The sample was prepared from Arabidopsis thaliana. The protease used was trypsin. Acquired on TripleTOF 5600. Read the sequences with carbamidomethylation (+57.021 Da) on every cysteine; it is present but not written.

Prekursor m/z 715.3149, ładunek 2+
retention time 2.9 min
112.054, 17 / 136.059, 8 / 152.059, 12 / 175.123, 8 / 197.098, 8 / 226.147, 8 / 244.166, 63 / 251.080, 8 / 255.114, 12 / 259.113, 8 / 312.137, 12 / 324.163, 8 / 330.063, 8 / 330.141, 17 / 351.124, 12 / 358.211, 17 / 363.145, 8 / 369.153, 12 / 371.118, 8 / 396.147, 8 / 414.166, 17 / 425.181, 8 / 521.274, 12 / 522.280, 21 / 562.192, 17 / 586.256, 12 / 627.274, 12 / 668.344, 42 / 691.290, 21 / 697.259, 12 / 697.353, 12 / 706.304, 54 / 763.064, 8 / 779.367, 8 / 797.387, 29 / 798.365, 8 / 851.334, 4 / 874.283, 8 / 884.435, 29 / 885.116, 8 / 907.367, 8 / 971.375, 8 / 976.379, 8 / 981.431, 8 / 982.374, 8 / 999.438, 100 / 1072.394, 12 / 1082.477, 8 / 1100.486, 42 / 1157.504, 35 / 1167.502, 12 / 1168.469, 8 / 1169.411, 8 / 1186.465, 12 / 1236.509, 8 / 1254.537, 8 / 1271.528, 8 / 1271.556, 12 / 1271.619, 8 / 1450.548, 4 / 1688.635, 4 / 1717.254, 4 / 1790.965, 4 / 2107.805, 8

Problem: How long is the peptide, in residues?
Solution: Residues: 13.

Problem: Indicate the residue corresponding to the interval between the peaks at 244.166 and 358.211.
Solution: The interval measures 114.045 and matches asparagine (N), residue mass 114.043.

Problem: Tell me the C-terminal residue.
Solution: K, lysine.

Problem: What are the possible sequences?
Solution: GTNGTDSEFYNPK
Chance of being right: 99%

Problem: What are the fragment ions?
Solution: y2 (244.166) | b4 (330.141) | y3 (358.211) | b5-NH3 (414.166) | int. FYN (425.181) | y4 (521.274) | y11-H2O 2+ (627.274) | y5 (668.344) | precursor-H2O 2+ (706.304) | y6-H2O (779.367) | y6 (797.387) | y8-H2O (981.431) | y8 (999.438) | y9-H2O (1082.477) | y9 (1100.486) | y10 (1157.504) | b11-H2O (1168.469) | b11 (1186.465) | y11-NH3 (1254.537) | y11 (1271.556)